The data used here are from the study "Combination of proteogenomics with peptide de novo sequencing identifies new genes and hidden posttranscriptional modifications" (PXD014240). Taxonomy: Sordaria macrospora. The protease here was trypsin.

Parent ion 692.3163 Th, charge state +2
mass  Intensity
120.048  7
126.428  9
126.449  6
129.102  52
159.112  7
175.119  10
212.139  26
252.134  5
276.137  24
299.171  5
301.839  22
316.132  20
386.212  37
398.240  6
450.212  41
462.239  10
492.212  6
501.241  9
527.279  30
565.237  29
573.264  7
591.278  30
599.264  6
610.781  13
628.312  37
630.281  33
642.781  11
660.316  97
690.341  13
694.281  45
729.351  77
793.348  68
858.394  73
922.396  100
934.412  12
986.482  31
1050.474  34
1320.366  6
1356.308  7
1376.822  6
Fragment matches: 159.112 is a2; 175.119 is y1; 276.137 is M[+15.9949]K internal; 316.132 is b3-H2O; 386.212 is y3-CH4SO; 398.240 is b4-CH4SO; 450.212 is y3; 462.239 is b4; 492.212 is SM[+15.9949]KE internal; 501.241 is y4-CH4SO; 527.279 is b5-CH4SO; 565.237 is y4; 573.264 is b5-H2O; 591.278 is b5; 599.264 is y9++; 610.781 is y10-CH4SO++; 630.281 is y5-CH4SO; 642.781 is y10++; 660.316 is parent-CH4SO++; 690.341 is b6; 694.281 is y5; 729.351 is y6-CH4SO; 793.348 is y6; 858.394 is y7-CH4SO; 922.396 is y7; 934.412 is b8; 986.482 is y8-CH4SO
Proposed sequence: VSM[+15.9949]KEVEDQM[+15.9949]R
Estimated confidence: 0.99
Competing matches: -
Chemical formula: C54H94N16O22S2
Precursor mass error: +0.8 ppm
Backbone bonds with an ion: 8 of 10
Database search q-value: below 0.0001